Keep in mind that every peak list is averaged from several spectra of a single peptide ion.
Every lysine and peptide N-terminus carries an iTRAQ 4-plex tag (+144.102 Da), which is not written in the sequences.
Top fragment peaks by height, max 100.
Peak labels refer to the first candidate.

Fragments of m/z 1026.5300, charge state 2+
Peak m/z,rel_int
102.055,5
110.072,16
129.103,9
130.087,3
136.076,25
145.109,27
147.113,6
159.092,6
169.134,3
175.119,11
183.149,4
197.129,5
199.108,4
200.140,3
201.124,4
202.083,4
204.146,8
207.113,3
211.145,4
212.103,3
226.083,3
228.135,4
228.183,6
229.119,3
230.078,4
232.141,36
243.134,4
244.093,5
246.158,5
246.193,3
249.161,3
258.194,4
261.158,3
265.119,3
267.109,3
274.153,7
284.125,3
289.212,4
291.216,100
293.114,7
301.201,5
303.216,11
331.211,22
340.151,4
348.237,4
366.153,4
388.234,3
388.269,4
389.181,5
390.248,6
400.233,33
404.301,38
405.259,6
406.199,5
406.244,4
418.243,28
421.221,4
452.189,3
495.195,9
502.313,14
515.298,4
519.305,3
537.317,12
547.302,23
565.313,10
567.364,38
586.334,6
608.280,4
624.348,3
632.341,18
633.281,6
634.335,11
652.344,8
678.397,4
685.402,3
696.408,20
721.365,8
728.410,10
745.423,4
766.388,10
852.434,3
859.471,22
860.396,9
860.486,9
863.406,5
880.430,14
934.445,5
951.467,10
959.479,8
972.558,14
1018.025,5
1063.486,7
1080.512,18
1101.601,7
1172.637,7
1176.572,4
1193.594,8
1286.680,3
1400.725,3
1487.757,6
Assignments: 291.216 (y1), 404.301 (y2), 567.364 (y3), 696.408 (y4), 859.471 (y5), 972.558 (y6), 1101.601 (y7), 1172.637 (y8), 1286.680 (y9), 1400.725 (y10), 1487.757 (y11), 232.141 (b1), 331.211 (b2), 418.243 (b3), 565.313 (b4), 652.344 (b5), 766.388 (b6), 880.430 (b7), 951.467 (b8), 1080.512 (b9), 1193.594 (b10), 678.397 (y4-H2O), 852.434 (y13-H2O++), 400.233 (b3-H2O), 547.302 (b4-H2O), 634.335 (b5-H2O), 863.406 (b7-NH3), 934.445 (b8-NH3), 1063.486 (b9-NH3), 1176.572 (b10-NH3), 204.146 (a1), 303.216 (a2), 390.248 (a3), 537.317 (a4), 624.348 (a5), 1018.025 (prec-NH3++), 202.083 (int SN), 243.134 (int EL), 265.119 (int YE-CO), 293.114 (int YE), 406.199 (int ELY), 102.055 (imm E), 136.076 (imm Y), 145.109 (intact tag), 860.486 (y5 13C)
Call: SVSFSNNAELYEYIK
Probability: 99%
Formula: C88[13C]6H142N20[15N]2O29
Monoisotopic mass: 2051.0455 Da
Cleavages seen: 14 of 14
Order not fixed by the main ion series: none

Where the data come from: Organism: Plasmodium falciparum. Ions fragmented via HCD.